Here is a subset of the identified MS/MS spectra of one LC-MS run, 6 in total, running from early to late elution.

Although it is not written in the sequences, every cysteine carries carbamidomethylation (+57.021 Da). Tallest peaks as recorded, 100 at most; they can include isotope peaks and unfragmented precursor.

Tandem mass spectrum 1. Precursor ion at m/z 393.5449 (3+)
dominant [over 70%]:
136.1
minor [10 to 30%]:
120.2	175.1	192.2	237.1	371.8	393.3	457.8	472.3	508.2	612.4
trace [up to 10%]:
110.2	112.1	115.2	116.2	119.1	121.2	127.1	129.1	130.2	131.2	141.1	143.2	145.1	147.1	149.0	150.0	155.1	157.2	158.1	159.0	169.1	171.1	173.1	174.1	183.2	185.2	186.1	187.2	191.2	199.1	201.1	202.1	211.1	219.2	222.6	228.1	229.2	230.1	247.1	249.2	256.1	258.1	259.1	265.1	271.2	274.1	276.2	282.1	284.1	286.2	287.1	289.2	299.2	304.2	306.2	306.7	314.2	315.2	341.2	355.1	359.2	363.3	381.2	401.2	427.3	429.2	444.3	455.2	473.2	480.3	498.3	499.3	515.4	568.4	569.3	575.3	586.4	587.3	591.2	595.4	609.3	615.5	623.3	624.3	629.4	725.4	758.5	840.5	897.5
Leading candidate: YTGDLNALRR, 0.99
Matched peaks: 136.1 [immonium Y], 175.1 [y1], 237.1 [a2], 371.8 [y6^2], 444.3 [y3], 457.8 [y8^2], 508.2 [y9^2], 515.4 [y4], 612.4 [y5-NH3], 629.4 [y5]

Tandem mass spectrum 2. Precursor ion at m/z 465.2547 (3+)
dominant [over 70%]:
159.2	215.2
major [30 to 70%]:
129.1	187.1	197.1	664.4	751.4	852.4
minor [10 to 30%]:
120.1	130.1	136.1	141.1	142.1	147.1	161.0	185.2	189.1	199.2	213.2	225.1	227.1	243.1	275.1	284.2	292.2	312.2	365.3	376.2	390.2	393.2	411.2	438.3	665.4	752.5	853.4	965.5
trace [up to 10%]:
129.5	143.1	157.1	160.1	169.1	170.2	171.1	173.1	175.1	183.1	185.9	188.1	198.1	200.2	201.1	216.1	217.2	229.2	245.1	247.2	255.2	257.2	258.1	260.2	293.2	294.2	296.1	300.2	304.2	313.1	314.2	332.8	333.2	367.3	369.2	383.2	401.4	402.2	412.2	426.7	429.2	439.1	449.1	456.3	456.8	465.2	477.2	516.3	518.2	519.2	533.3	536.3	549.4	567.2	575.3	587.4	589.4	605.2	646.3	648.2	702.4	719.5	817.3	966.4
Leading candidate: ELSVITSPEYKK, 0.99
Matched peaks: 129.1 [y1-H2O], 136.1 [immonium Y], 147.1 [y1], 215.2 [a2], 225.1 [b2-H2O], 243.1 [b2], 257.2 [y2-H2O], 275.1 [y2], 284.2 [y4^2], 312.2 [b3-H2O], 332.8 [y5^2], 376.2 [y6^2], 411.2 [b4-H2O], 412.2 [b4-H2O+i], 426.7 [y7^2], 429.2 [b4], 438.3 [y3], 439.1 [y3+i], 549.4 [y4-H2O], 646.3 [y5-H2O], 664.4 [y5], 665.4 [y5+i], 751.4 [y6], 752.5 [y6+i], 852.4 [y7], 853.4 [y7+i], 965.5 [y8], 966.4 [y8+i]

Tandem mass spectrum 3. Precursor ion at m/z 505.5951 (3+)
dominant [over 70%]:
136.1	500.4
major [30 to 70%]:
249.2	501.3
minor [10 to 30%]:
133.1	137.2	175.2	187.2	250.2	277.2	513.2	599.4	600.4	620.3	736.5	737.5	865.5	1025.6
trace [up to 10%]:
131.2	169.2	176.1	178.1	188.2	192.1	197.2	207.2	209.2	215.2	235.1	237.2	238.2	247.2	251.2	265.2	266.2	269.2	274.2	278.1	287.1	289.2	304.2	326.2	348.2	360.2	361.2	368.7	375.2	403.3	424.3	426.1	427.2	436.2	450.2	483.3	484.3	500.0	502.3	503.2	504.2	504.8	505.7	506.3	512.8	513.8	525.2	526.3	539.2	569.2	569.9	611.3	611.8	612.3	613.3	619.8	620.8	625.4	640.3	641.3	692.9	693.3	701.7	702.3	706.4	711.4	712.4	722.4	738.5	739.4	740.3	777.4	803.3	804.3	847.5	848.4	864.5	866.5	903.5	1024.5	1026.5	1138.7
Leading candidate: LYTLCQHVPVER, 0.99
Matched peaks: 136.1 [immonium Y], 175.2 [y1], 249.2 [a2], 277.2 [b2], 287.1 [y2-NH3], 289.2 [y7^3], 304.2 [y2], 368.7 [y6^2], 403.3 [y3], 483.3 [y4-NH3], 484.3 [y4-NH3+i], 500.4 [y4], 513.2 [y8^2], 599.4 [y5], 620.3 [y10^2], 736.5 [y6], 864.5 [y7], 1024.5 [y8]

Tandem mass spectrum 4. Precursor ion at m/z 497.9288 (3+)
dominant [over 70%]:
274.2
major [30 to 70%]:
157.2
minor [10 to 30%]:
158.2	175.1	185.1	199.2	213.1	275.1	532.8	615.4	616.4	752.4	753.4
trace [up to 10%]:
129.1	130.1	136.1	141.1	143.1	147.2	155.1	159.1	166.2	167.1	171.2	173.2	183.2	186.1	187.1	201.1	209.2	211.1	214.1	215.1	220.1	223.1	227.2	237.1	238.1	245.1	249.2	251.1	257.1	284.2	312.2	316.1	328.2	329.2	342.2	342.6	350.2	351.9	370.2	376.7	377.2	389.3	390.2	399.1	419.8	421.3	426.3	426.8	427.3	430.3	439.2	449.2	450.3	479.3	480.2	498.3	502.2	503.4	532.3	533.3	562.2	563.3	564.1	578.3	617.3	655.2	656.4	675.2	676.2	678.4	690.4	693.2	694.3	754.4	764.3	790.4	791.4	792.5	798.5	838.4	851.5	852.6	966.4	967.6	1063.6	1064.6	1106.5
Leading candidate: LAEDPDVHLLDVR, 0.99
Matched peaks: 157.2 [a2], 175.1 [y1], 185.1 [b2], 257.1 [y2-NH3], 274.2 [y2], 376.7 [y6^2], 426.3 [y7^2], 439.2 [b8^2], 502.2 [y4], 532.8 [y9^2], 615.4 [y5], 752.4 [y6], 851.5 [y7], 1063.6 [y9]

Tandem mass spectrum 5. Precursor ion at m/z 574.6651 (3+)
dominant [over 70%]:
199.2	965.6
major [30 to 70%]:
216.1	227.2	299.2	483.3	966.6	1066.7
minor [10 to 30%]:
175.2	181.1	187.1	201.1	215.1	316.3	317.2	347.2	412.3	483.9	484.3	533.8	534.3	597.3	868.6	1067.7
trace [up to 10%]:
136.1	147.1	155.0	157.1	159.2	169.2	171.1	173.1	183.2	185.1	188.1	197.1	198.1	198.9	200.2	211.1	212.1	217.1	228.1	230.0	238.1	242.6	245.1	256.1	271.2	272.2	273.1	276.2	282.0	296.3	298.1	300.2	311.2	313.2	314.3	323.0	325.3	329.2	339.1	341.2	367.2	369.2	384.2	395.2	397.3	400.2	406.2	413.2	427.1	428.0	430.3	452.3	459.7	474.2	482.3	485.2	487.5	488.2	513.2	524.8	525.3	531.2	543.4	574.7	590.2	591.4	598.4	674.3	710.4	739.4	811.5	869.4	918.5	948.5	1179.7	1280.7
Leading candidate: LLSQTITPGTILHATR, 0.99
Matched peaks: 157.1 [y1-H2O], 175.2 [y1], 199.2 [a2], 227.2 [b2], 242.6 [y4^2], 276.2 [y2], 296.3 [b3-H2O], 299.2 [y5^2], 329.2 [y3-H2O], 347.2 [y3], 483.3 [y9^2], 484.3 [y4], 485.2 [y4+i], 533.8 [y10^2], 543.4 [b5], 597.3 [y5], 598.4 [y5+i], 710.4 [y6], 811.5 [y7], 868.6 [y8], 965.6 [y9], 966.6 [y9+i], 1066.7 [y10], 1067.7 [y10+i], 1179.7 [y11], 1280.7 [y12]

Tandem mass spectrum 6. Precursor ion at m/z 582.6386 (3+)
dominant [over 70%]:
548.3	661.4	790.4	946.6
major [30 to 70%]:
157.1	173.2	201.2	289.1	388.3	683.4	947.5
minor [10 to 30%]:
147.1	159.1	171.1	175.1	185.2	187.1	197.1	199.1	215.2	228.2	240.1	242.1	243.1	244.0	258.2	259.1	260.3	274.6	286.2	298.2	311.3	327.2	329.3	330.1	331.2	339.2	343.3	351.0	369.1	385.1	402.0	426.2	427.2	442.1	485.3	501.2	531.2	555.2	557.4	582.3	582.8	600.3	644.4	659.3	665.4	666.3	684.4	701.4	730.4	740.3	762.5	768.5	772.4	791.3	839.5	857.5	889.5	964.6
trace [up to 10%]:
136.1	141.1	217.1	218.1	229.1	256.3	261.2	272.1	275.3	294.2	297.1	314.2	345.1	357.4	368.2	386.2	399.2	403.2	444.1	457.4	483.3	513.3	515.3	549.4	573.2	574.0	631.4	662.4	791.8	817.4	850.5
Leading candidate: VGTVQDTVGVELCGALK, 0.99
Matched peaks: 147.1 [y1], 157.1 [b2], 240.1 [b3-H2O], 243.1 [y2-NH3 or b5^2], 258.2 [b3], 260.3 [y2], 331.2 [y3 or y6^2], 339.2 [b4-H2O], 388.3 [y4], 485.3 [b5], 548.3 [y5], 549.4 [y5+i], 574.0 [y11^2], 631.4 [y12^2], 644.4 [y6-NH3], 661.4 [y6], 662.4 [y6+i], 683.4 [b7-H2O], 701.4 [b7], 772.4 [y7-H2O], 790.4 [y7], 791.3 [y7+i], 857.5 [b9], 889.5 [y8], 946.6 [y9], 947.5 [y9+i]

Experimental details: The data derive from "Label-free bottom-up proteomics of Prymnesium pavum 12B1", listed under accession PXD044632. organism=Prymnesium parvum. Sample details: strain: 12B1; material: lyophilized cell pellet; extract: tryptic peptides (urea/SDS lysate). Digested with trypsin. Fragmentation by HCD; spectra measured on Orbitrap Fusion. Low-resolution MS/MS; allow 0.5 m/z on fragment masses.